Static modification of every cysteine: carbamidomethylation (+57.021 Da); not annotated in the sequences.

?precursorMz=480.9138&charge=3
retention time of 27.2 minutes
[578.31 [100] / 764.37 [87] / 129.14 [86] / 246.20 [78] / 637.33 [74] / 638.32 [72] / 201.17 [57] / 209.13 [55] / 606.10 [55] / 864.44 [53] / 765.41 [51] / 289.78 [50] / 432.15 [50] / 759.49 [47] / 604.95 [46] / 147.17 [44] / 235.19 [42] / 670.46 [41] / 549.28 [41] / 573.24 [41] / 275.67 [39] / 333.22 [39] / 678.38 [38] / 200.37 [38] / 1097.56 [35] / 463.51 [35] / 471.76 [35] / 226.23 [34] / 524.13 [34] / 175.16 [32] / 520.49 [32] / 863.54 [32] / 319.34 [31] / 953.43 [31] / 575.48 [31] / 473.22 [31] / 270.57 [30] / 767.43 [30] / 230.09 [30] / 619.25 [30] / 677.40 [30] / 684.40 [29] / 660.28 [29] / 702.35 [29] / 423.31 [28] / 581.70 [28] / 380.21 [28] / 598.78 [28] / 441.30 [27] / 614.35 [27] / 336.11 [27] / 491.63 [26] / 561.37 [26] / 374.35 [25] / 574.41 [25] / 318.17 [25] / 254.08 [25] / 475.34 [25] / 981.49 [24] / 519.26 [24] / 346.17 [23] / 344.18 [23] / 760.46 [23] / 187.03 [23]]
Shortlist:
#1 NKTPHVSVCGDVK (confidence 99%)
Modified residues: only the fixed ones
Calculated monoisotopic mass: 1439.7191 Da
Cleavages seen: 5 of 12
Order taken from the database: N1-T3, H5-V6, S7-D11
What each peak is: [(147.17, "y1"), (246.20, "y2"), (764.37, "y7"), (1097.56, "y10"), (549.28, "y10^2"), (344.18, "b3"), (441.30, "b4"), (129.14, "y1-H2O"), (289.78, "b5^2 or y5^2"), (432.15, "y8^2 or b8^2"), (561.37, "b5-NH3 or y5-NH3"), (578.31, "y5 or b5"), (677.40, "b6 or y6"), (863.54, "b8 or y8"), (765.41, "y7+i")]

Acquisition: Species: Arabidopsis thaliana. The study asks how CLE45 peptide signalling through the receptor kinase BAM3 regulates its downstream effector MAKR5 in Arabidopsis vascular development. MAKR5-GFP was immunoprecipitated from wild-type or bam3-2 backgrounds after mock or CLE45 treatment in three experiments (roots, seedlings, VISUAL-assay cotyledons). Interactors and MAKR5 phosphorylation were analysed by LC-MS/MS. Sample details: treatment: CLE45 peptide; material: roots; dose: 20 nM; time: 3 h treatment; extract: anti-GFP immunoprecipitate, gel lane 15-250 kDa. Proteolysis: trypsin. Acquisition instrument: Orbitrap Fusion. MS2 resolution: low (0.5 m/z tolerance).